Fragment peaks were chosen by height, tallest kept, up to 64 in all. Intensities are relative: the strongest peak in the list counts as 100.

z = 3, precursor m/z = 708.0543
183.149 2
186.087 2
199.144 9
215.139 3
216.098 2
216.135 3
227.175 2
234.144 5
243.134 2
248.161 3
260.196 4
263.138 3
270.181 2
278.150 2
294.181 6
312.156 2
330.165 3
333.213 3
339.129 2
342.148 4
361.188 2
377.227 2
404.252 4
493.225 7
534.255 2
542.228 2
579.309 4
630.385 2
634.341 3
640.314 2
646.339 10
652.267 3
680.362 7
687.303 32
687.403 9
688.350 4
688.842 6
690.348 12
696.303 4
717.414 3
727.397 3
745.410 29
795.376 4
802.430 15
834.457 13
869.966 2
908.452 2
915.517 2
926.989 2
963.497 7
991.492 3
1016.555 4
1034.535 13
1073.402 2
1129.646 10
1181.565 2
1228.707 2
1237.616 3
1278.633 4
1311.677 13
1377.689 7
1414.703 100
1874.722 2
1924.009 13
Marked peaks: 234.144 = y2 +SK, 333.213 = y3 +V, 630.385 = y6 +PSI, 687.403 = y7 +G, 802.430 = y8 +N[Deamidated], 915.517 = y9 +I, 1016.555 = y10 +T, 1129.646 = y11 +L, 1228.707 = y12 +V, 869.966 = y17++, 926.989 = y18++ +N, 1924.009 = y19 +A, 199.144 = b2 +VV, 270.181 = b3 +A, 216.135 = y2-H2O, 215.139 = y4-NH3++
Match: VVANTSNAHVLTIN[Deamidated]GPSIVSK [99%]
Modifications: deamidation on N14 | Precursor mass error: -0.9 ppm | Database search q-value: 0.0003 | Measured neutral mass: 2121.141 Da | Residues the ladder does not order: T5-H9, P16-I18, S20-K21

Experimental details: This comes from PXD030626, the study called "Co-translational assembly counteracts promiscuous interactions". Species: Saccharomyces cerevisiae. Conditions of this sample: material: affinity pull-down eluate. Enzymatic digestion was performed using trypsin. Spectrometer: Orbitrap Fusion Lumos. Fragment peaks have been charge-reduced to 1+ wherever their charge could be determined.